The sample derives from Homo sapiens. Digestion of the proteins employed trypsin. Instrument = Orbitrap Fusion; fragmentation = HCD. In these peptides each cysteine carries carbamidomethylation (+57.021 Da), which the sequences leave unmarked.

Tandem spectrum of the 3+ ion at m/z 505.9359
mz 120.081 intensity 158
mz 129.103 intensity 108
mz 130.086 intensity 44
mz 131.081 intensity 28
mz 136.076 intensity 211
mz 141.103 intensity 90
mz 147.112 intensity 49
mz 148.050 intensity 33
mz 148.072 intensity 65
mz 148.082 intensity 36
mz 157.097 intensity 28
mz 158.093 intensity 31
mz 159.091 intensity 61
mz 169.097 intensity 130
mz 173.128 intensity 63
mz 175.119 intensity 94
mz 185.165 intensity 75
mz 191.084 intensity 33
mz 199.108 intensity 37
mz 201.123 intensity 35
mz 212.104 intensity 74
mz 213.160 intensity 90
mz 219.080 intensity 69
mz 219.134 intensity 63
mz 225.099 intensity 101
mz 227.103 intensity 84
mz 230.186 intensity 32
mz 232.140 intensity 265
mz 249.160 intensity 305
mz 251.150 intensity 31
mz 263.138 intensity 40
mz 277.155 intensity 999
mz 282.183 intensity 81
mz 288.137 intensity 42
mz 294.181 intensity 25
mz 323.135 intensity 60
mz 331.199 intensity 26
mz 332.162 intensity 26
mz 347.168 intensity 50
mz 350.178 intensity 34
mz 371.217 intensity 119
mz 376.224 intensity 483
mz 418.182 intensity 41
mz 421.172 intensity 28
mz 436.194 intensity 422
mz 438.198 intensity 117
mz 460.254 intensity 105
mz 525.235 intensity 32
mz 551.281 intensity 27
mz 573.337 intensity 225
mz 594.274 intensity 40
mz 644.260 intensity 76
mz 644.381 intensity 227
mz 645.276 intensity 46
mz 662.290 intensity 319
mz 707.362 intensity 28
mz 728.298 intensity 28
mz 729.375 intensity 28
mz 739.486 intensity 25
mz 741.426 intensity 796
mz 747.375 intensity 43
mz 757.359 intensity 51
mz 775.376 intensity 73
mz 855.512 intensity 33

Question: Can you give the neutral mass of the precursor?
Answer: 1514.786 Da [(m/z − 1.00728) × 3].

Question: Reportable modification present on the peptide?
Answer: None to report.

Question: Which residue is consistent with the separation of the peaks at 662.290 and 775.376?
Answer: Observed difference: 113.086. Matching residue: leucine or isoleucine (L/I). Residue mass: 113.084.

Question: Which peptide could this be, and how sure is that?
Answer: HSPNPEIPALLDGR
Match confidence: very high, 99%

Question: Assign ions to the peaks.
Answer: 141.103 -> internal PA-CO, 158.093 -> y1-NH3, 169.097 -> internal PA, 175.119 -> y1, 199.108 -> internal PE-CO, 212.104 -> internal PN, 225.099 -> b2, 227.103 -> internal PE, 232.140 -> y2, 282.183 -> internal IPA, 323.135 -> b6-NH3^2, 347.168 -> y3, 371.217 -> y7^2, 418.182 -> b4-H2O, 436.194 -> b4, 438.198 -> internal PNPE, 460.254 -> y4, 551.281 -> internal PNPEI, 573.337 -> y5, 662.290 -> b6, 741.426 -> y7, 747.375 -> a7, 757.359 -> b7-H2O, 775.376 -> b7

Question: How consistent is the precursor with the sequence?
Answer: +1.1 ppm, based on a calculated m/z of 505.9353.